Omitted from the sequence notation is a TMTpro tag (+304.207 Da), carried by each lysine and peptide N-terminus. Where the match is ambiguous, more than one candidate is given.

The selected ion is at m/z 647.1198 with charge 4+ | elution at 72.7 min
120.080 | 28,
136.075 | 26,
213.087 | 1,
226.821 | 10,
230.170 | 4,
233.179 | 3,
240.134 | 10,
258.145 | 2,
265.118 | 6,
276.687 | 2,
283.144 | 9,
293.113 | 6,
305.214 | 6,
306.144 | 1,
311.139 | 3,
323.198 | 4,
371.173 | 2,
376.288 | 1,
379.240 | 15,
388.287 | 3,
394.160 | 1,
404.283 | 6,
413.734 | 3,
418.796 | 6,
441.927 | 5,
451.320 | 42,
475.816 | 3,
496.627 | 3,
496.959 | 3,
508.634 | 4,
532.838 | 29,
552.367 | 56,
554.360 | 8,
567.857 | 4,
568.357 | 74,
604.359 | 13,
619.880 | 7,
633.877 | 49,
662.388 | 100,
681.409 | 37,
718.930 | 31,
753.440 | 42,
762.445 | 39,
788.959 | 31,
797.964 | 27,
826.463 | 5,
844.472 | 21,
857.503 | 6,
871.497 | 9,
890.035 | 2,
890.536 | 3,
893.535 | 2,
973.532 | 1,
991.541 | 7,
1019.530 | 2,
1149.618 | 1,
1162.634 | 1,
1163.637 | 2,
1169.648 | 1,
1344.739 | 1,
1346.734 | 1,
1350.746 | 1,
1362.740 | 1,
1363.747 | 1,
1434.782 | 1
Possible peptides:
1) VKGGNAMGLSAFYETK (very strong, 99%)
Elemental formula: C98[13C]21H192N22[15N]6O32S; Mass error: -0.1 ppm; Explained intensity: 86%; Observed mass: 2584.450 Da
Annotation:
imm F: 120.080
imm Y: 136.075
internal GLS-H2O: 240.134
internal GLS: 258.145
internal YE-CO: 265.118
y2++: 276.687
internal FY-CO: 283.144
internal YE: 293.113
cleaved tag: 305.214
internal SAF: 306.144
internal FY: 311.139
a1: 376.288
internal YET: 394.160
b1: 404.283
y4-H2O++: 413.734
b2++: 418.796
y1: 451.320
b4++: 475.816
b5++: 532.838
y2: 552.367
b6++: 568.357
b7++: 633.877
b8++: 662.388
y3: 681.409
b9++: 718.930
b10-H2O++: 753.440
b10++: 762.445
b11-H2O++: 788.959
b11++: 797.964
y4-H2O: 826.463
y4: 844.472
b12++: 871.497
y5-H2O: 973.532
y5: 991.541
y7: 1149.618

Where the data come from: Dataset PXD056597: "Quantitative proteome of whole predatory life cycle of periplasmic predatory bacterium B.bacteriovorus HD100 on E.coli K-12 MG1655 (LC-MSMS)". Species sampled: Bdellovibrio bacteriovorus HD100. Sample conditions: strain: HD100 and K-12 MG1655; material: cell pellet; genotype: wild type; medium: Ca/HEPES buffer. The digest was prepared with trypsin. These spectra were measured on Orbitrap Fusion Lumos.